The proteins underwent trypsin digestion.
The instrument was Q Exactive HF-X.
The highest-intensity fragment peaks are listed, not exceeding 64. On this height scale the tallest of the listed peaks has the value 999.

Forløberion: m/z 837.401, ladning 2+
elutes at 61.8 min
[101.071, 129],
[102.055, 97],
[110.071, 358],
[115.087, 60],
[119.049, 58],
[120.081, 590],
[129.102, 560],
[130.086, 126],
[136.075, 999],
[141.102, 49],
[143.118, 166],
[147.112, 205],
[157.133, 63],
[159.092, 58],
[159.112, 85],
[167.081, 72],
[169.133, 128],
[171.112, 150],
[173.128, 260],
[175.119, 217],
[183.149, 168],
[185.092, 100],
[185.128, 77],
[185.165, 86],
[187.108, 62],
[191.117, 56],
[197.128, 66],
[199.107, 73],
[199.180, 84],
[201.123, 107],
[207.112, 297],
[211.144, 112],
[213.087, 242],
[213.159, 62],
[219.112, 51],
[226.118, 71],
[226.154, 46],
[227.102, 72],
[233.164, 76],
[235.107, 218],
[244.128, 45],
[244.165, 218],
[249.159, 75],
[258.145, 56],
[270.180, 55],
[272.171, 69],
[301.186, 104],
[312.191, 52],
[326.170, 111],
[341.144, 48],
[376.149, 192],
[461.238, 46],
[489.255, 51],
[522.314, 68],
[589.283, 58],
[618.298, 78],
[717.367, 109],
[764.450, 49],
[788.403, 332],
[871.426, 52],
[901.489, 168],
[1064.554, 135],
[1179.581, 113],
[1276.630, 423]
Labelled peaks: {"y1 +R": 175.119, "y3 +WQ": 489.255, "y4 +E": 618.298, "y5 +V": 717.367, "y6 +A": 788.403, "y7 +I": 901.489, "y8 +Y": 1064.554, "y9 +D": 1179.581, "y10 +P": 1276.630, "b2 +SF": 235.107, "a2": 207.112, "int AV-CO": 143.118, "int IA-CO": 157.133, "int AV": 171.112, "int PD-CO": 185.092, "int IA": 185.128, "int PD": 213.087, "int YPD": 376.149, "Q immonium": 101.071, "E immonium": 102.055, "F immonium": 120.081, "Y immonium": 136.075, "W immonium": 159.092}
Top hit: SFYPDYIAVEWQR (confident, 99%)
Modifications: none
Chemical formula: C80H108N18O22
Theoretical neutral mass: 1672.7886 Da
Intensity explained: 54%
Observed mass: 1672.787 Da
Cleavage: one end was not made by the enzyme
Order not shown by the fragments: S1-F2, W11-Q12